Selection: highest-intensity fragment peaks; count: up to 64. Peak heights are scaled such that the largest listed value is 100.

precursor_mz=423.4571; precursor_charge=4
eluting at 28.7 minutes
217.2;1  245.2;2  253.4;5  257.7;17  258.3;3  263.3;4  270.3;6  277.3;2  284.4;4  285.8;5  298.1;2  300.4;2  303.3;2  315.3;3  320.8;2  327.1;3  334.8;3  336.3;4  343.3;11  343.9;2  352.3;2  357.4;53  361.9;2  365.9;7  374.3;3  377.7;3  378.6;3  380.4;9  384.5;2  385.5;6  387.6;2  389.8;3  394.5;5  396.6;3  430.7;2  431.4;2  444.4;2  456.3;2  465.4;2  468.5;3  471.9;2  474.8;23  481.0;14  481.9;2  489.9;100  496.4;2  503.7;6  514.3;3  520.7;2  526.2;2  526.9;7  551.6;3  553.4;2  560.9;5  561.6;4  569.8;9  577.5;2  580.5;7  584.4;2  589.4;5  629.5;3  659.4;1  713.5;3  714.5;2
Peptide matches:
#1 LRPWC(cam)FTTDPNKR, probability 99%
PTMs: carbamidomethylation on C5
Elemental formula: C75H115N23O20S
Monoisotopic mass: 1689.8409 Da
Precursor error: -24.6 ppm
Matched intensity: 58%
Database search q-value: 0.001
Peptide ends: one end was not made by the enzyme
Order taken from the database: L1-R2, P3-W4, F6-D9, P10-R13
Labelled peaks: y4^2 = 257.7; b2 = 270.3; b5^2 = 357.4; y9^3 = 380.4; y11^3 = 474.8; y8-H2O^2 or b7^2 = 481.0; y8^2 = 489.9; y4 = 514.3; b4 = 553.4; y9^2 = 569.8

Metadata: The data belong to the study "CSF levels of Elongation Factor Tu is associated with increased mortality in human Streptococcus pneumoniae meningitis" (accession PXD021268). Biological source: Homo sapiens. Recorded for this sample: material: cerebrospinal fluid; clinical group: pneumococcal meningitis; time: hospital admission, before antibiotics. The digestion used trypsin. MS/MS on LTQ Orbitrap, fragmentation by CID. Expect fragment mass errors of up to 0.5 m/z.